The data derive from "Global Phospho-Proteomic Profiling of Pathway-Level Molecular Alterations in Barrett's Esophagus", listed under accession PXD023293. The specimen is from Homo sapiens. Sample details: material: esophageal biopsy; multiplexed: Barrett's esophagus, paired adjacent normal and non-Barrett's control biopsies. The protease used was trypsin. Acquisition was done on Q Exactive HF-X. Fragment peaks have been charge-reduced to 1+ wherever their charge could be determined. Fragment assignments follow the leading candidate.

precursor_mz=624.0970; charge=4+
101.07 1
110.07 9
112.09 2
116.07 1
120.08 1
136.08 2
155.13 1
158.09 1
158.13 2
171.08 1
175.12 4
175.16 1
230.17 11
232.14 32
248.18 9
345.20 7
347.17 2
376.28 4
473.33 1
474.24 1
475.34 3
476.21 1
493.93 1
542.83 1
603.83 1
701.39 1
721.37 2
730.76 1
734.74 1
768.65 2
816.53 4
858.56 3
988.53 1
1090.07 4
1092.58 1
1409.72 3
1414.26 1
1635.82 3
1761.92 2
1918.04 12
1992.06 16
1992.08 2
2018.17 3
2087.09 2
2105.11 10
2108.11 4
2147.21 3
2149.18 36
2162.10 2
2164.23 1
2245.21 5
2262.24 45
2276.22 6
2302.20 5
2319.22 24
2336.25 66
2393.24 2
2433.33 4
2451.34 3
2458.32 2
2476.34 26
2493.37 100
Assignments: 2493.37 precursor+ | 2262.24 b13+ | 2149.18 y14+ | 232.14 y2+ | 230.17 intact tag | 345.20 b1+ | 2245.21 b13-NH3+ | 175.12 y1+ | 1635.82 y12+ | 2147.21 b12+ | 858.56 b3+ | 2018.17 b11+ | 1409.72 y10+ | 347.17 y3+ | 112.09 imm(R-NH3) | 136.08 imm(Y) | 542.83 b5++ | 476.21 y4+ | 158.09 y1-NH3+ | 701.39 b8-NH3++
Match: [TMT6plex]-DK[TMT6plex]RPEGYNLK[TMT6plex]EEDGR (confidence 0.99)
Calculated mass: 2492.3592 Da; Precursor mass error: -0.1 ppm; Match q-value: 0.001; Order not fixed by the main ion series: K2-R3, P4-E5, G6-E11